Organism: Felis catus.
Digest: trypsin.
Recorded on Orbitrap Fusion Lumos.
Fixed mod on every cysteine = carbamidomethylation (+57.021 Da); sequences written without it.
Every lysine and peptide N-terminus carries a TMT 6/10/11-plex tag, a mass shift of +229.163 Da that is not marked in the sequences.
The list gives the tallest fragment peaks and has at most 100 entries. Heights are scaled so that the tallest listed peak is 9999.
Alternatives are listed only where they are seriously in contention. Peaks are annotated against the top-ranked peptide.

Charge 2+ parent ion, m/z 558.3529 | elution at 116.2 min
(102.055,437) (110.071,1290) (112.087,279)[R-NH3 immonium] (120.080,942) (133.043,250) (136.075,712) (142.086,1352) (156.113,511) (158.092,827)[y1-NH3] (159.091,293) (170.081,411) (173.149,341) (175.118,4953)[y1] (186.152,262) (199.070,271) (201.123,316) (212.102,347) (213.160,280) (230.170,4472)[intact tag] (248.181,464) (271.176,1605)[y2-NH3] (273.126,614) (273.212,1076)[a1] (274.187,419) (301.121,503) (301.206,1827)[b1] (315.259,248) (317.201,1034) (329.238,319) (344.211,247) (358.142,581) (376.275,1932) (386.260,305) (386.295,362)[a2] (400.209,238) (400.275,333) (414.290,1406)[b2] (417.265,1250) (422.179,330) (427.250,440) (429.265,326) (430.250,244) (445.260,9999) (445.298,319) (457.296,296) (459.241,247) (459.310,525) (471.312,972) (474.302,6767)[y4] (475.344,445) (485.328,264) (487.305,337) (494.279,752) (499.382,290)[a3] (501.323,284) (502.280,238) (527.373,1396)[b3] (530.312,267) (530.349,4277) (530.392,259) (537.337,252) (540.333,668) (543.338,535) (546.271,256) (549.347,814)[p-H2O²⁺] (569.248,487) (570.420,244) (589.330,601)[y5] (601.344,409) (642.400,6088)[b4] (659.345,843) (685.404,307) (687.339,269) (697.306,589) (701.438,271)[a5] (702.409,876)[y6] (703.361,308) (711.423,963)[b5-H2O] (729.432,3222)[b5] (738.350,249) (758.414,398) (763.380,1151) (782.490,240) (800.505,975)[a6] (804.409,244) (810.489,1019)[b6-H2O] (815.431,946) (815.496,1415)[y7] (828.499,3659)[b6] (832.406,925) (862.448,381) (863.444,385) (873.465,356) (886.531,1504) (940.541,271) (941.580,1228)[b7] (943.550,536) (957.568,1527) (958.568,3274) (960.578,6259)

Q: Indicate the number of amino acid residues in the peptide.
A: The peptide has 8 residues.

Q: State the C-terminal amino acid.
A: Arginine, R.

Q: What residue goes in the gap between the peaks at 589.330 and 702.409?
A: Taking the difference yields 113.079, in agreement with leucine or isoleucine (L/I), residue mass 113.084.

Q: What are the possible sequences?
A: ALIDSVLR
Reliability: confident

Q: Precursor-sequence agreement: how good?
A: Calculated m/z: 558.3529; error: 0.0 ppm.

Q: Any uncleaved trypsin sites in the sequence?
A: None were missed.